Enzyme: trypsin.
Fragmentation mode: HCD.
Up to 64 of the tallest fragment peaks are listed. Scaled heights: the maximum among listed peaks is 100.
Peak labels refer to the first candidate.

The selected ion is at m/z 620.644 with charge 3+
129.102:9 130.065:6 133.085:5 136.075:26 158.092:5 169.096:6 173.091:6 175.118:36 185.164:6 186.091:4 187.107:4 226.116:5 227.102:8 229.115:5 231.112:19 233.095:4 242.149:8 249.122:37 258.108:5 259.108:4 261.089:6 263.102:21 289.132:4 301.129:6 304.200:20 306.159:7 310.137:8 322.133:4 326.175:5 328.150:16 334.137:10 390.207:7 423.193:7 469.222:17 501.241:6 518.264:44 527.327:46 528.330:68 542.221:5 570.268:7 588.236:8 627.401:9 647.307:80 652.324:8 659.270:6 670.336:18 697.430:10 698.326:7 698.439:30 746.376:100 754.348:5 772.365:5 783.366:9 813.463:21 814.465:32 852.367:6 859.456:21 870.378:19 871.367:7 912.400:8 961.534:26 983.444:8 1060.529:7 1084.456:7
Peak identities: y1-NH3 at 158.092 | y1 at 175.118 | b2 at 242.149 | TPE-H2O internal at 310.137 | TPE internal at 328.150 | y3 at 390.207 | y4-NH3 at 501.241 | y4 at 518.264 | y5 at 647.307 | b6-H2O at 652.324 | PETMEA internal at 659.270 | b6 at 670.336 | y6 at 746.376 | b7-H2O at 783.366 | y7 at 859.456 | b8-H2O at 912.400 | b9-H2O at 983.444
Peptide matches:
#1 QLTPETMEAIVEQSQR 99%
Monoisotopic mass: 1858.9095 Da | Bonds covered: 8 of 15 | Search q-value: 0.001 | Stretches of unproven order: Q1-L2, T3-T6, M7-A9, S14-Q15